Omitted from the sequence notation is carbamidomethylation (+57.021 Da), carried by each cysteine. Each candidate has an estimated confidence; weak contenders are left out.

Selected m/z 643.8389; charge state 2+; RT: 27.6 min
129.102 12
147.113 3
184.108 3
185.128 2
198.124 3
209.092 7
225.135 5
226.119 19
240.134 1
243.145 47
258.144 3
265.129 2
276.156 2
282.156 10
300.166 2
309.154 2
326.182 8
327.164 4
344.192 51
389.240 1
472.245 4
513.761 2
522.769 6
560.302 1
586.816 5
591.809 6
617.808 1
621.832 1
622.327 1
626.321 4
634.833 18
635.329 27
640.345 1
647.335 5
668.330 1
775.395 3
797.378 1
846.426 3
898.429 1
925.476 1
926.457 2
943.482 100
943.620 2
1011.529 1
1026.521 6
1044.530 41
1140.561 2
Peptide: NKTPAQSGNLEK
P(correct): 0.99
Monoisotopic mass: 1285.6626 Da
Precursor mass error: +0.5 ppm
Explained intensity: 89%
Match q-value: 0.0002
Protein: Pre-mRNA-splicing factor spp42 (spp42, O14187)
Position in protein: 38-49
Protein's organism: Schizosaccharomyces pombe
Peak labels: y1 = 147.113, y2 = 276.156, y3 = 389.240, y5 = 560.302, y6 = 647.335, y7 = 775.395, y8 = 846.426, y9 = 943.482, y9 2+ = 472.245, y10 = 1044.530, y10 2+ = 522.769, y11 2+ = 586.816, b2 = 243.145, b3 = 344.192, b6 = 640.345, b9 = 898.429, b10 = 1011.529, b11 = 1140.561, y1-H2O = 129.102, y2-H2O = 258.144, y9-H2O = 925.476, y9-NH3 = 926.457, y10-H2O = 1026.521, y10-H2O 2+ = 513.761, b2-H2O = 225.135, b2-NH3 = 226.119, b3-H2O = 326.182, b3-NH3 = 327.164, b6-H2O = 622.327, parent-H2O 2+ = 634.833, parent-NH3 2+ = 635.329

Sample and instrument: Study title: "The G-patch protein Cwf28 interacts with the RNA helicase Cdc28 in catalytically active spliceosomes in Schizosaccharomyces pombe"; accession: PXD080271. Sample from Schizosaccharomyces pombe. The study asks which proteins associate with the essential fission yeast G-patch protein Cwf28, to place it within the spliceosome. Native Cwf28-containing complexes were isolated by tandem affinity purification from a TAP-tagged strain and identified by LC-MS/MS. Two biological replicates were each measured in technical duplicate, with no control pulldown. Experimental condition: strain: h- cwf28-TAP::KanMX4; genotype: Cwf28 C-terminally TAP-tagged; material: tandem affinity purification eluate from cells; treatment: bait: Cwf28-TAP; medium: YE + 5S, 32 °C; extract: tandem affinity purification, tryptic digest. Proteins were cut into peptides with trypsin. The mass spectrometer used was LTQ Orbitrap Elite, with HCD as the fragmentation method.